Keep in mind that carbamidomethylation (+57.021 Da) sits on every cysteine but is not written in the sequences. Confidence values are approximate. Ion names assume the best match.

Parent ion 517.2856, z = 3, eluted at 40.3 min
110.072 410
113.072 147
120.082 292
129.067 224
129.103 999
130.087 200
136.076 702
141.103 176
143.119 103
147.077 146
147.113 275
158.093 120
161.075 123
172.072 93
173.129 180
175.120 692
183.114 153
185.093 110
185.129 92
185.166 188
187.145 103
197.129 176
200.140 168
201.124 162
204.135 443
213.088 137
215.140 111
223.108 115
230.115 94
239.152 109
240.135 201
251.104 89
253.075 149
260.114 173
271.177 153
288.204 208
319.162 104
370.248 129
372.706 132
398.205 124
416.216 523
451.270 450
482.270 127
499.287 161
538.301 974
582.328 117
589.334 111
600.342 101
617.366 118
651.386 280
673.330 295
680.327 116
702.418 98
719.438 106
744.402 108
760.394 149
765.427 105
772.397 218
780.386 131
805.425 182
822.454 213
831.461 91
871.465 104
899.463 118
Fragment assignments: 175.120: y1 | 288.204: y2 | 451.270: y3 | 538.301: y4 | 651.386: y5 | 765.427: y6 | 822.454: y7 | 370.248: b3 | 499.287: b4 | 600.342: b5 | 899.463: b8 | 158.093: y1-NH3 | 271.177: y2-NH3 | 805.425: y7-NH3 | 239.152: b2-H2O | 240.135: b2-NH3 | 120.082: b2-H2O²⁺ | 582.328: b5-H2O | 871.465: a8 | 136.076: immonium Y
Top hit: KQLETQGNLSYLR
Probability: 99%
Modifications: none | Molecular formula: C67H112N20O22 | Theoretical neutral mass: 1548.8260 Da | Mass error: +5.8 ppm | Share of listed intensity explained: 40% | Bond coverage: 10 of 12 | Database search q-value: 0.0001 | Source protein: Trigger factor (tig, Q1PW16) | Location: 399-411 | Observed mass: 1548.835 Da

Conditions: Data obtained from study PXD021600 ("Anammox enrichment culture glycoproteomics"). Species in the dataset: Candidatus Kuenenia stuttgartensis and Candidatus Brocadia sapporoensis. Digest: trypsin. The fragmentation method was HCD, and the measurements were made on Q Exactive.